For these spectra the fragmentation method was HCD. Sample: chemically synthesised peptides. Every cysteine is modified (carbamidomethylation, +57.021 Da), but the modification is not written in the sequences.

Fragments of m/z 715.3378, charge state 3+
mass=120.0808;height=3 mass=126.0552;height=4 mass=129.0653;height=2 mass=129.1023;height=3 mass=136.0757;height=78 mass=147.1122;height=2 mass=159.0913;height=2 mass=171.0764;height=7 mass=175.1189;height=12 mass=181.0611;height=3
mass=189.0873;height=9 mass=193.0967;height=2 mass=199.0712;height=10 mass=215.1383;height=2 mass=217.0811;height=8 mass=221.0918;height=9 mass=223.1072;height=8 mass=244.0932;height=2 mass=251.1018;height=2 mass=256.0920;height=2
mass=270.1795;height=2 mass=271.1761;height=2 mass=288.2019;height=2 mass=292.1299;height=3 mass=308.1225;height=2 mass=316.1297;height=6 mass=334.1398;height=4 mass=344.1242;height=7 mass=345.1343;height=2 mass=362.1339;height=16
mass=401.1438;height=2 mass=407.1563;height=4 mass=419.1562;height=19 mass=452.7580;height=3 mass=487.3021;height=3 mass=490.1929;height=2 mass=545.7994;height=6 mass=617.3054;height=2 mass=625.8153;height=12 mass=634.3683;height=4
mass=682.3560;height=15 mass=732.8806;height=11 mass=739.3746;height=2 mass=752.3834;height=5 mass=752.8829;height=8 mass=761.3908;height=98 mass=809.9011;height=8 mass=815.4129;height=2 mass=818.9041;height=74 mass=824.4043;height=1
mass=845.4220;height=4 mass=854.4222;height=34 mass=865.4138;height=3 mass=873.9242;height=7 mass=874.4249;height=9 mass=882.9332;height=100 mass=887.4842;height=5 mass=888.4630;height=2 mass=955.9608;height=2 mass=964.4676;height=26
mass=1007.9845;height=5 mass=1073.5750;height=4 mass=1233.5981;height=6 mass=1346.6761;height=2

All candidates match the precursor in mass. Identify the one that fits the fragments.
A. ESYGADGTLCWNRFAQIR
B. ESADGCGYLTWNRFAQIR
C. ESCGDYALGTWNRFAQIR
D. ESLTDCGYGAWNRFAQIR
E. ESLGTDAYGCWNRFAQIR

Option: A; peptide: ESYGADGTLCWNRFAQIR. b and y ions matched: 16 for A, 9 for B, 9 for C, 9 for D and 10 for E.

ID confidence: confident
Matched peaks: {"imm F": 120.0808, "internal GA": 129.0653, "imm Y": 136.0757, "imm W": 159.0913, "y1": 175.1189, "a2": 189.0873, "internal YG-CO": 193.0967, "b2-H2O": 199.0712, "internal TL": 215.1383, "b2": 217.0811, "internal YG": 221.0918, "internal SY-CO": 223.1072, "internal GAD": 244.0932, "internal SY": 251.1018, "y2-NH3": 271.1761, "y2": 288.2019, "internal YGA": 292.1299, "internal SYG": 308.1225, "b3-H2O": 362.1339, "internal YGAD": 407.1563, "b4-H2O": 419.1562, "y7++": 452.7580, "y4": 487.3021, "b5-H2O": 490.1929, "y8++": 545.7994, "y9-NH3++": 617.3054, "y9++": 625.8153, "y5": 634.3683, "y10++": 682.3560, "y11++": 732.8806, "y12-H2O++": 752.3834, "y12-NH3++": 752.8829, "y12++": 761.3908, "y13-H2O++": 809.9011, "y13++": 818.9041, "y14-H2O++": 845.4220, "y14++": 854.4222, "y15-H2O++": 873.9242, "y15-NH3++": 874.4249, "y15++": 882.9332, "y7-NH3": 887.4842, "y16-NH3++": 955.9608, "y16++": 964.4676, "y17++": 1007.9845, "y9-NH3": 1233.5981, "y10-NH3": 1346.6761}